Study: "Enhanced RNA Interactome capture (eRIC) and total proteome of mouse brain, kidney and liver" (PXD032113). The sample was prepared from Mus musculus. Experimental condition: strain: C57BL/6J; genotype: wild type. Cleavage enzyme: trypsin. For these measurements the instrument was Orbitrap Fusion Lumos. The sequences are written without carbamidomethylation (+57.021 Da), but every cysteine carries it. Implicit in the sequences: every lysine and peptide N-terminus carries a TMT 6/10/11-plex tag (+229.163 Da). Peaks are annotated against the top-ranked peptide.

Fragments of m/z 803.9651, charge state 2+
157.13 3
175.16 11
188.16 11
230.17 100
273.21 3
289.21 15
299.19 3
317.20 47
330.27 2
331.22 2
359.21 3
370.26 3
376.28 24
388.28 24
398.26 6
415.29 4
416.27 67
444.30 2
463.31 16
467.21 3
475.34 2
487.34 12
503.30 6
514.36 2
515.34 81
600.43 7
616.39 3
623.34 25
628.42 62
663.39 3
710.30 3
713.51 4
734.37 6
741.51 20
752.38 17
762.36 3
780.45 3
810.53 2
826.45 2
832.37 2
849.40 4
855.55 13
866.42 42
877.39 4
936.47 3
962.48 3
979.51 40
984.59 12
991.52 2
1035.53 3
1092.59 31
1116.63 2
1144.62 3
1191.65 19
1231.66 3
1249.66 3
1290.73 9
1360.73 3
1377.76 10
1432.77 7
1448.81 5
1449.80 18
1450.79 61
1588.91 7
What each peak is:
230.17,cleaved tag
515.34,b3
416.27,b2
628.42,b4
317.20,b1
866.42,y5
979.51,y6
1092.59,y7
623.34,y3
376.28,y1
388.28,a2
741.51,b5
1191.65,y8
752.38,y4
463.31,y2
289.21,a1
855.55,b6
487.34,a3
984.59,b7
1290.73,y9
600.43,a4
734.37,y4-H2O
398.26,b2-H2O
849.40,y5-NH3
713.51,a5
1144.62,b8
962.48,y6-NH3
1231.66,b9
1116.63,a8
Candidate peptides:
1) SVVLLNECSK (prob. 99%)
Modifications: only the fixed ones
Molecular formula: C64[13C]8H125N15[15N]2O21S
Theoretical neutral mass: 1605.9166 Da
Precursor mass error: -0.6 ppm
Matched intensity: 77%
Bond coverage: 9 of 9
Protein: FAST kinase domain-containing protein 2, mitochondrial (Fastkd2, Q922E6)
Location: 345-354
Taxon: Mus musculus
Observed mass: 1605.916 Da
Order taken from the database: none